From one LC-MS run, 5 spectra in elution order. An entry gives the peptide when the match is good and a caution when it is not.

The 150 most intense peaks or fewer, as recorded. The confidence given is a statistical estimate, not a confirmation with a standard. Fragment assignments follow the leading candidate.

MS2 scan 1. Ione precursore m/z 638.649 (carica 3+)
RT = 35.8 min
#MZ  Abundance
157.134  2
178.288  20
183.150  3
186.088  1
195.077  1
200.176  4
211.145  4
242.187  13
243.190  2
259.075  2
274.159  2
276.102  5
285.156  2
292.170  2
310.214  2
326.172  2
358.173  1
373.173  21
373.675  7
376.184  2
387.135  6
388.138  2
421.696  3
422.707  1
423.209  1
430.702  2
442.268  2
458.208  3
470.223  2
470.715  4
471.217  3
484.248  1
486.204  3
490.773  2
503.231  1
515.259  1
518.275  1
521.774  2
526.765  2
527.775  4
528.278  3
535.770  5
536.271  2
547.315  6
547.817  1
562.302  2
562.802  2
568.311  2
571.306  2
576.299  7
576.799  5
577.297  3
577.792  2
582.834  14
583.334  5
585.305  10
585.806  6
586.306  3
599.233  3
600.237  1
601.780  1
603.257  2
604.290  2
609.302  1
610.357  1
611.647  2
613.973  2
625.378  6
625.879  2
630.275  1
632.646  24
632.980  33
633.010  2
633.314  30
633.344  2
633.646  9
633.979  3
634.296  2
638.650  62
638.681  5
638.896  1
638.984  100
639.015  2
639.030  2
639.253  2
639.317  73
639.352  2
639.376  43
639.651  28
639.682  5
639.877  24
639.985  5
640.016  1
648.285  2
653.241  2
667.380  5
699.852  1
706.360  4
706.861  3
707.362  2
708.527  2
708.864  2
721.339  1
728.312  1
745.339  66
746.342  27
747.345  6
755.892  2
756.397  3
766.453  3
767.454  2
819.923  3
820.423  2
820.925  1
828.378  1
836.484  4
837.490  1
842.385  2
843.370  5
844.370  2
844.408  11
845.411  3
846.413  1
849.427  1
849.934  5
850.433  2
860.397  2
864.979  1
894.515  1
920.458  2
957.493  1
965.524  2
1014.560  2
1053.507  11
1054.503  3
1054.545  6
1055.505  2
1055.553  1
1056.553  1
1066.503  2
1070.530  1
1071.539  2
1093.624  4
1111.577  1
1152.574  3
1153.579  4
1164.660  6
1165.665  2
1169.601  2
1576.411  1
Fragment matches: int. PL-CO at 183.150 | int. PL at 211.145 | b_2-NH3 at 259.075 | b_2 at 276.102 | int. QVG at 285.156 | int. PLV at 310.214 | int. DPL at 326.172 | y_3-H2O at 358.173 | y_6²⁺ at 373.173 | y_6²⁺ iso1 at 373.675 | y_3 at 376.184 | b_3-NH3 at 387.135 | b_3-NH3 iso1 at 388.138 | b_8-H2O²⁺ at 421.696 | y_7²⁺ at 422.707 | y_7²⁺ iso1 at 423.209 | b_8²⁺ at 430.702 | b_9-H2O²⁺ at 470.223 | b_9-NH3²⁺ at 470.715 | b_9-NH3²⁺ iso1 at 471.217 | b_4-NH3 at 486.204 | b_4 at 503.231 | b_10-H2O²⁺ at 526.765 | y_9²⁺ at 527.775 | y_9²⁺ iso1 at 528.278 | b_10²⁺ at 535.770 | b_10²⁺ iso1 at 536.271 | b_11-H2O²⁺ at 576.299 | b_11-H2O²⁺ iso1 at 576.799 | b_11-H2O²⁺ iso2 at 577.297 | b_11²⁺ at 585.305 | b_11²⁺ iso1 at 585.806 | b_11²⁺ iso2 at 586.306 | int. PEE[Methyl]ND at 599.233 | int. PEE[Methyl]ND iso1 at 600.237 | y_5-H2O at 630.275 | parent-H2O³⁺ at 632.646 | parent-NH3³⁺ at 632.980 | parent-NH3³⁺ iso1 at 633.314 | parent-NH3³⁺ iso2 at 633.646 | parent-NH3³⁺ iso3 at 633.979 | parent³⁺ at 638.650 | parent³⁺ iso1 at 638.984 | y_5 at 648.285 | y_13²⁺ at 706.360 | y_13²⁺ iso1 at 706.861 | y_13²⁺ iso2 at 707.362 | y_6-NH3 at 728.312 | y_6 at 745.339 | y_6 iso1 at 746.342 | y_6 iso2 at 747.345 | y_14²⁺ at 755.892 | y_14²⁺ iso1 at 756.397 | y_15²⁺ at 819.923 | y_15²⁺ iso1 at 820.423 | y_15²⁺ iso2 at 820.925 | b_8-H2O at 842.385 | b_8-NH3 at 843.370 | b_8-NH3 iso1 at 844.370 | y_7 at 844.408 | y_7 iso1 at 845.411 | y_7 iso2 at 846.413 | b_8 at 860.397 | y_8 at 957.493 | b_10-NH3 at 1053.507 | b_10-NH3 iso1 at 1054.503 | y_9 at 1054.545 | b_10-NH3 iso2 at 1055.505 | y_9 iso1 at 1055.553 | y_9 iso2 at 1056.553 | b_10 at 1070.530 | b_10 iso1 at 1071.539 | b_11-NH3 at 1152.574 | b_11 at 1169.601
Match: QM[Oxidation]QVGGKDPLVPEE[Methyl]NDK 45%; QM[Oxidation]QVGGKDPLVPE[Methyl]ENDK 45%
Localization is not certain.
Taxon: Escherichia coli

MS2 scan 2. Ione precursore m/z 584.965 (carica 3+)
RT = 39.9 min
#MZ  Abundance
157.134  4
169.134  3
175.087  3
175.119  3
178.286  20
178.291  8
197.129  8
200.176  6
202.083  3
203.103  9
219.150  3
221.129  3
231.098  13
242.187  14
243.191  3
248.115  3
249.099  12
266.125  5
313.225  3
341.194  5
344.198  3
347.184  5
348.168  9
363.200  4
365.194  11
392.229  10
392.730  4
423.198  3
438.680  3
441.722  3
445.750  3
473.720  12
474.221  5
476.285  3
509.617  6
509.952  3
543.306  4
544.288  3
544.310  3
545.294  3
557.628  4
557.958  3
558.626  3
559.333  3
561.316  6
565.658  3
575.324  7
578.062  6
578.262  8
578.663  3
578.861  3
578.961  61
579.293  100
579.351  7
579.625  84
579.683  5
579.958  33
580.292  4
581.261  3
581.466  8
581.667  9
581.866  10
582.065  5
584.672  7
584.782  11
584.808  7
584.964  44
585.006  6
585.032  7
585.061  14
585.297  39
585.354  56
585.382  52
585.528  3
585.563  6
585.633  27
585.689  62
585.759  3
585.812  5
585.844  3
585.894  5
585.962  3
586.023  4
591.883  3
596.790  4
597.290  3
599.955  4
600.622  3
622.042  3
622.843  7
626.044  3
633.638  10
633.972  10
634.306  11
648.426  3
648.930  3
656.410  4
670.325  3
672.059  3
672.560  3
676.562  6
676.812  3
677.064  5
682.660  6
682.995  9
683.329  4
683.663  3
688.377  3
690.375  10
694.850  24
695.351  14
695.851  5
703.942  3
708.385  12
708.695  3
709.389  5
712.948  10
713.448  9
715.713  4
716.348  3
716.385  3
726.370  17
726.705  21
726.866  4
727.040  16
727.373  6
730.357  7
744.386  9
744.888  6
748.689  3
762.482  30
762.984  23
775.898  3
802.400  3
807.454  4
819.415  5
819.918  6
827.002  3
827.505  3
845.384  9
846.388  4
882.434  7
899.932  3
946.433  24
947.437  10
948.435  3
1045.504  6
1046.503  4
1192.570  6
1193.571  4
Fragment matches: int. VP-CO at 169.134 | int. VP at 197.129 | b_2-H2O at 248.115 | b_2-NH3 at 249.099 | b_2 at 266.125 | y_3 at 341.194 | int. PVF at 344.198 | b_3-H2O at 347.184 | b_3-NH3 at 348.168 | b_3 at 365.194 | y_7²⁺ at 423.198 | y_8-CH4SO²⁺ at 441.722 | b_8-H2O²⁺ at 445.750 | y_8²⁺ at 473.720 | y_8²⁺ iso1 at 474.221 | b_5-H2O at 543.306 | b_5-NH3 at 544.288 | b_5-H2O iso1 at 544.310 | b_5 at 561.316 | parent-H2O³⁺ at 578.961 | parent-NH3³⁺ at 579.293 | parent-NH3³⁺ iso1 at 579.625 | parent-NH3³⁺ iso2 at 579.958 | parent-NH3³⁺ iso3 at 580.292 | parent³⁺ at 584.964 | y_10²⁺ at 596.790 | y_10²⁺ iso1 at 597.290 | b_6-H2O at 690.375 | y_12²⁺ at 694.850 | y_12²⁺ iso1 at 695.351 | y_12²⁺ iso2 at 695.851 | b_6 at 708.385 | b_6 iso1 at 709.389 | y_6 at 730.357 | y_13²⁺ at 744.386 | y_13²⁺ iso1 at 744.888 | b_7 at 807.454 | y_7 at 845.384 | y_7 iso1 at 846.388 | y_8-CH4SO at 882.434 | y_8 at 946.433 | y_8 iso1 at 947.437 | y_8 iso2 at 948.435 | y_9 at 1045.504 | y_9 iso1 at 1046.503 | y_10 at 1192.570 | y_10 iso1 at 1193.571
Match: QHVPVFVTDE[Methyl]M[Oxidation]VGHK 80%; QHVPVFVTD[Methyl]EM[Oxidation]VGHK 5%
Localization is not certain.
Taxon: Escherichia coli

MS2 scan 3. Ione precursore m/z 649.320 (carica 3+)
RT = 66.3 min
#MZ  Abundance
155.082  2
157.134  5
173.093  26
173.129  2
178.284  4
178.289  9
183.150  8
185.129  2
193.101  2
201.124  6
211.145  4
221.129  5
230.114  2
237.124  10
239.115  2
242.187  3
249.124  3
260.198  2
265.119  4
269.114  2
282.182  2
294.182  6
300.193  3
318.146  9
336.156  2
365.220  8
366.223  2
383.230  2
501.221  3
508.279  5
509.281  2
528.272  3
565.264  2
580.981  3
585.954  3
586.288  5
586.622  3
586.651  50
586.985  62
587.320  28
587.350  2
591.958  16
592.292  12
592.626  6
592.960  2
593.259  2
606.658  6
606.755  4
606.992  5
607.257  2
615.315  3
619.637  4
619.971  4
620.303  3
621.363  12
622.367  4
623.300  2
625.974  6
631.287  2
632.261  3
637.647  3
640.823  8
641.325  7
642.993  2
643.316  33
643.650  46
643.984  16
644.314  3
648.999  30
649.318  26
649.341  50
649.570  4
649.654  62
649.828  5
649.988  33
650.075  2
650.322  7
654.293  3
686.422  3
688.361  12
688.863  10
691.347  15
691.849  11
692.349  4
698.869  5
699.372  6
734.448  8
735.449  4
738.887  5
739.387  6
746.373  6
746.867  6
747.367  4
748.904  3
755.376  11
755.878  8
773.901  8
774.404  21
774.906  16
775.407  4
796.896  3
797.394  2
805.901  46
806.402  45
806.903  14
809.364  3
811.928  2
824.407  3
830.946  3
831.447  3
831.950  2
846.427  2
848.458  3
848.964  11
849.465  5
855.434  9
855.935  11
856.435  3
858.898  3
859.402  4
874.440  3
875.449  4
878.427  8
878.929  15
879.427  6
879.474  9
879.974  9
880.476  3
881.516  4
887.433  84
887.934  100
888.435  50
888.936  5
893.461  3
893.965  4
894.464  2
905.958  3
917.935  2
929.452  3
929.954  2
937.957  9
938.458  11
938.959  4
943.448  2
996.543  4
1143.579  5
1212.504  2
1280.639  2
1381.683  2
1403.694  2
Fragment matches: b_2-H2O at 155.082 | b_2 at 173.093 | int. TQ at 230.114 | int. TY-CO at 237.124 | int. TH at 239.115 | int. TY at 265.119 | y_2 at 294.182 | b_3-H2O at 318.146 | b_3 at 336.156 | y_3 at 365.220 | y_3 iso1 at 366.223 | y_4 at 508.279 | y_4 iso1 at 509.281 | b_5 at 565.264 | y_14³⁺ at 591.958 | y_14³⁺ iso1 at 592.292 | y_14³⁺ iso2 at 592.626 | y_14³⁺ iso3 at 592.960 | b_10²⁺ at 606.755 | b_10²⁺ iso1 at 607.257 | y_5 at 621.363 | y_5 iso1 at 622.367 | y_10²⁺ at 640.823 | y_10²⁺ iso1 at 641.325 | parent-H2O³⁺ at 643.316 | parent-NH3³⁺ at 643.650 | parent-NH3³⁺ iso1 at 643.984 | parent-NH3³⁺ iso2 at 644.314 | parent³⁺ at 649.318 | b_11-H2O²⁺ at 654.293 | y_11²⁺ at 691.347 | y_11²⁺ iso1 at 691.849 | y_11²⁺ iso2 at 692.349 | y_6 at 734.448 | y_6 iso1 at 735.449 | y_12-H2O²⁺ at 746.373 | y_12²⁺ at 755.376 | y_12²⁺ iso1 at 755.878 | y_13-CH4SO²⁺ at 773.901 | y_13-H2O²⁺ at 796.896 | y_13-H2O²⁺ iso1 at 797.394 | y_13²⁺ at 805.901 | y_13²⁺ iso1 at 806.402 | y_13²⁺ iso2 at 806.903 | y_14-CH4SO²⁺ at 855.434 | y_14-CH4SO²⁺ iso1 at 855.935 | y_14-CH4SO²⁺ iso2 at 856.435 | y_14-H2O²⁺ at 878.427 | y_14-H2O²⁺ iso1 at 878.929 | y_14-H2O²⁺ iso2 at 879.427 | y_7 at 881.516 | y_14²⁺ at 887.433 | y_14²⁺ iso1 at 887.934 | y_14²⁺ iso2 at 888.435 | y_14²⁺ iso3 at 888.936 | y_15-CH4SO²⁺ at 905.958 | y_15-NH3²⁺ at 929.452 | y_15-NH3²⁺ iso1 at 929.954 | y_15²⁺ at 937.957 | y_15²⁺ iso1 at 938.458 | y_15²⁺ iso2 at 938.959 | y_8 at 996.543 | y_9 at 1143.579 | b_10 at 1212.504 | y_10 at 1280.639 | y_11 at 1381.683
Match: ATYTQTHM[Oxidation]DFIIE[Methyl]AFK 90%
Modifications: oxidation on M8 and methylation on E13; Molecular formula: C89H132N20O27S; Calculated mass: 1944.9292 Da; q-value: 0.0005; Taxon: Escherichia coli

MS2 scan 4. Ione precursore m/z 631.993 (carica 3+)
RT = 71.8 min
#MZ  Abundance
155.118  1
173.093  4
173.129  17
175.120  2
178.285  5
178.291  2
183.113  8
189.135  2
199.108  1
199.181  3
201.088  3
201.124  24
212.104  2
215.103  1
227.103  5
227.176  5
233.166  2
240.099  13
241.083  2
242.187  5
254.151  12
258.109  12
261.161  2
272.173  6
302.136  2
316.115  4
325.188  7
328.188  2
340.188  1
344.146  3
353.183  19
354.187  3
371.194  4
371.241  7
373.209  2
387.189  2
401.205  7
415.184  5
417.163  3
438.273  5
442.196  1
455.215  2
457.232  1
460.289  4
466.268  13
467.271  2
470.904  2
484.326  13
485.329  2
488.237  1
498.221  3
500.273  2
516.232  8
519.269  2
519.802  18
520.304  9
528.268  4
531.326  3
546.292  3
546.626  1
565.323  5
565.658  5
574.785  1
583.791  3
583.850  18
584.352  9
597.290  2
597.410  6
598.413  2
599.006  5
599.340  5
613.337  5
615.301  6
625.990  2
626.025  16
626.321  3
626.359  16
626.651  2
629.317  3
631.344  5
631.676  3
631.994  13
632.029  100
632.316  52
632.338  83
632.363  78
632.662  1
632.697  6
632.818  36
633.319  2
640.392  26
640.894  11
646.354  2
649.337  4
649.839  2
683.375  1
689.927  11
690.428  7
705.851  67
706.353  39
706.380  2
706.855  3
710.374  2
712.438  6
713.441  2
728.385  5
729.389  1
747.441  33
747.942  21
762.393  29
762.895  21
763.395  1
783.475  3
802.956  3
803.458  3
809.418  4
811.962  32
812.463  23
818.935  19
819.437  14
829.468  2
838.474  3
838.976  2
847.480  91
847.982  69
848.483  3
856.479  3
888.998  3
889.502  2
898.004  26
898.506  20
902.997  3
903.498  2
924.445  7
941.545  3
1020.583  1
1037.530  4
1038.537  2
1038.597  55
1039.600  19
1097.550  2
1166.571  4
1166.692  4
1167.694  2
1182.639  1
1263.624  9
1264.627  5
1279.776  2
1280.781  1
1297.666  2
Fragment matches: y_1 at 175.120 | b_2-H2O at 240.099 | b_2-NH3 at 241.083 | b_2 at 258.109 | int. PEI at 340.188 | b_3-H2O at 353.183 | b_3-H2O iso1 at 354.187 | b_3 at 371.194 | int. PEID at 455.215 | b_4-H2O at 466.268 | b_4-H2O iso1 at 467.271 | y_8²⁺ at 519.269 | y_4 at 531.326 | y_13³⁺ at 546.292 | y_13³⁺ iso1 at 546.626 | y_9-H2O²⁺ at 574.785 | y_9²⁺ at 583.791 | b_5-H2O at 613.337 | parent-H2O³⁺ at 625.990 | parent-NH3³⁺ at 626.321 | parent-NH3³⁺ iso1 at 626.651 | parent³⁺ at 631.994 | y_5 at 646.354 | y_11²⁺ at 705.851 | y_11²⁺ iso1 at 706.353 | y_11²⁺ iso2 at 706.855 | y_12²⁺ at 762.393 | y_12²⁺ iso1 at 762.895 | y_12²⁺ iso2 at 763.395 | y_6 at 809.418 | y_13²⁺ at 818.935 | y_13²⁺ iso1 at 819.437 | y_7 at 924.445 | y_8 at 1037.530 | y_8 iso1 at 1038.537 | y_9 at 1166.571 | y_10 at 1263.624 | y_10 iso1 at 1264.627
Match: EQIIFPEIDYDKVD[Methyl]R 55%; EQIIFPEIDYDK[Methyl]VDR 25%; EQIIFPEIDYDKVDR[Methyl] 5%
Localization is not certain.
Taxon: Escherichia coli

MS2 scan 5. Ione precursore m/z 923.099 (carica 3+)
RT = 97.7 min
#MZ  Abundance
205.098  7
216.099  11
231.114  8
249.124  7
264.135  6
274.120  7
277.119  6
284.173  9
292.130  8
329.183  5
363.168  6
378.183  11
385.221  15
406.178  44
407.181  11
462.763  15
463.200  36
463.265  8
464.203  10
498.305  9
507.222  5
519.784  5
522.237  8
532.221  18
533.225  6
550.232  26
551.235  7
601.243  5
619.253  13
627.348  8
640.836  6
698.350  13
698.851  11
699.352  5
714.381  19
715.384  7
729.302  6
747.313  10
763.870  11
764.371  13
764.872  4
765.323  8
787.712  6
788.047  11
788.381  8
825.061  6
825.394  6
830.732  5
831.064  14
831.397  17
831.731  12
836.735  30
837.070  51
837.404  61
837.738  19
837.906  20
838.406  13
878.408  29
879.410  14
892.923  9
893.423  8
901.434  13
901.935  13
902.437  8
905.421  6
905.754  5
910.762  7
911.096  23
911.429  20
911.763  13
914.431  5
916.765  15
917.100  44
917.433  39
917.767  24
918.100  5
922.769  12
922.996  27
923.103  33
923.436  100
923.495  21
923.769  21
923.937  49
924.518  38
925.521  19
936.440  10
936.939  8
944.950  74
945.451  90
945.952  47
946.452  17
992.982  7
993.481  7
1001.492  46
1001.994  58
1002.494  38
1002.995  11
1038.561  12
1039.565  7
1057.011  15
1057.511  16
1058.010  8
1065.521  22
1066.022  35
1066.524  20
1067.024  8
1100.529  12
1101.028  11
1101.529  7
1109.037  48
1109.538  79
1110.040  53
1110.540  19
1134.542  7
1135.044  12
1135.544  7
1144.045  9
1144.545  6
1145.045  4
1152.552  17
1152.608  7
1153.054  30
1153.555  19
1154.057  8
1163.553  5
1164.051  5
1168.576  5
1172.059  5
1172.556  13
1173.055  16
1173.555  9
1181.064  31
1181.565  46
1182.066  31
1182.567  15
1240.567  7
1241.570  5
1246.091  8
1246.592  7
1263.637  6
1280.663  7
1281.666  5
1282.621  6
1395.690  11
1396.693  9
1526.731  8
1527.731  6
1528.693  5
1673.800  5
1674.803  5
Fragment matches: none
Match: unknown

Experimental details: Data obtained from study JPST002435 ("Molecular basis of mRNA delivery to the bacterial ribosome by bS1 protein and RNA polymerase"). Sample: Escherichia coli. Enzyme used for proteolysis: trypsin. Acquired on Orbitrap Fusion Lumos with HCD.